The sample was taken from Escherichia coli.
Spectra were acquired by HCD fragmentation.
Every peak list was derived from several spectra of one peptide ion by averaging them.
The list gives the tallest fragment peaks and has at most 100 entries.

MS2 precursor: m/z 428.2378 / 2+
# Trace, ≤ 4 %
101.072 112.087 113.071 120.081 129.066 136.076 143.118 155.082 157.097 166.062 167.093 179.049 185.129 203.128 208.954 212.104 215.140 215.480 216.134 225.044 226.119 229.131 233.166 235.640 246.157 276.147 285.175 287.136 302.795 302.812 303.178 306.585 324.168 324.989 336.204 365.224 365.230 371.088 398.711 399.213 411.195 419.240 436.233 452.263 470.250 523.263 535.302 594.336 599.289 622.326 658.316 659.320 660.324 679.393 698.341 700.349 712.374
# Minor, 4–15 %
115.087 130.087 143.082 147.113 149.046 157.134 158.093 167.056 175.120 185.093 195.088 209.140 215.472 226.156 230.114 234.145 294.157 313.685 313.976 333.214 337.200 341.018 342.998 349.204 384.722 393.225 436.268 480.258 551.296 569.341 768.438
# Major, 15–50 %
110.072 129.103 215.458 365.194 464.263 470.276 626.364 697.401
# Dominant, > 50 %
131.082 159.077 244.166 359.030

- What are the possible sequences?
  SAAGVHVSK, 99%

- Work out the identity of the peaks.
  a2 131.082 | b2 159.077 | y7 697.401 | y6 626.364 | int. AGVH 365.194 | immonium H 110.072 | y1-H2O 129.103 | y4 470.276 | int. GVH 294.157 | y7++ 349.204 | y1 147.113 | y2 234.145 | int. GVHV 393.225 | int. AA-CO 115.087 | y1-NH3 130.087 | y6++ 313.685 | y3 333.214 | int. AA 143.082 | y8++ 384.722 | b3 230.114 | y5 569.341 | y8 768.438 | b6 523.263 | b4 287.136 | int. AG 129.066 | y5++ 285.175 | int. AG-CO 101.072 | y4-H2O 452.263 | y2-H2O 216.134 | a7 594.336 | y7-H2O 679.393 | b3-H2O 212.104 | int. GV 157.097 | int. HVS 324.168 | y4++ 235.640 | int. VHV 336.204 | b7 622.326

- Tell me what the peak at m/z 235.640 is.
  For m/z 235.640, the assignment is y4++: the last 4 residues (HVSK), charge 2+.